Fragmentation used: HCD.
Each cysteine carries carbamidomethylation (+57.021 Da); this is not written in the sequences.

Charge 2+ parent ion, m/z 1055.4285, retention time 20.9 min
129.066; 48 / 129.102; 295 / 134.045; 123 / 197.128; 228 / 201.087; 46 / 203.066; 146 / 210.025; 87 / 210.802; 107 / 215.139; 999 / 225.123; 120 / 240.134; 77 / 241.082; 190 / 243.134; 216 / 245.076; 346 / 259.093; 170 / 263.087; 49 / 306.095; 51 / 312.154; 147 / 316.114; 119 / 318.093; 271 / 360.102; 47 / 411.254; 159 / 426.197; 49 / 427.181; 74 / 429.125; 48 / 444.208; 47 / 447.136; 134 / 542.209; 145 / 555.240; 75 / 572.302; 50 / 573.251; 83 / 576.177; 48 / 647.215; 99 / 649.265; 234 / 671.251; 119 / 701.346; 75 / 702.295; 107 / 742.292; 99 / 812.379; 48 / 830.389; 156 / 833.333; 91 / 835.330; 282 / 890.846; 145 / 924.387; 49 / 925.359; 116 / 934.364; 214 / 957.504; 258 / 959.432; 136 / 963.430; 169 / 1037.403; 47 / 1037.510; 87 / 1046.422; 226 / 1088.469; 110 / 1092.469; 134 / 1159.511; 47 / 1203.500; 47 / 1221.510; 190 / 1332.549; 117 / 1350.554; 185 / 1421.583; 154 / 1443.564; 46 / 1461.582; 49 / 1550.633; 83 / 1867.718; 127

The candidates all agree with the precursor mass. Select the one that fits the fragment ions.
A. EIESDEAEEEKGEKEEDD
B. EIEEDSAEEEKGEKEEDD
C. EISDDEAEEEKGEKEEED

EISDDEAEEEKGEKEEED, choice C.

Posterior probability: 99%
Annotation: 215.14 a2, 245.08 y2-H2O, 835.33 y7, 318.09 int(SDD), 649.27 y5, 1046.42 precursor-H2O(2+), 243.13 b2, 934.36 y16(2+), 241.08 int(EE-H2O), 1221.51 y10, 1350.55 y11, 259.09 int(EE), 963.43 y8, 1421.58 y12, 312.15 b3-H2O, 203.07 int(SD), 542.21 b5-H2O, 890.85 y15(2+), 447.14 int(SDDE), 1092.47 y9, 1867.72 y16, 134.05 y1, 225.12 b2-H2O, 316.11 int(DEA), 671.25 b6-H2O, 1332.55 b12, 925.36 y16-H2O(2+), 702.30 y12-H2O(2+), 742.29 b7-H2O, 833.33 y14(2+), 1550.63 y13, 427.18 b4-H2O, 263.09 y2, 924.39 b16(2+), 1461.58 b13, 1203.50 y10-H2O, 444.21 int(EEKG), 360.10 int(DDE), 1443.56 b13-H2O, 201.09 int(EA)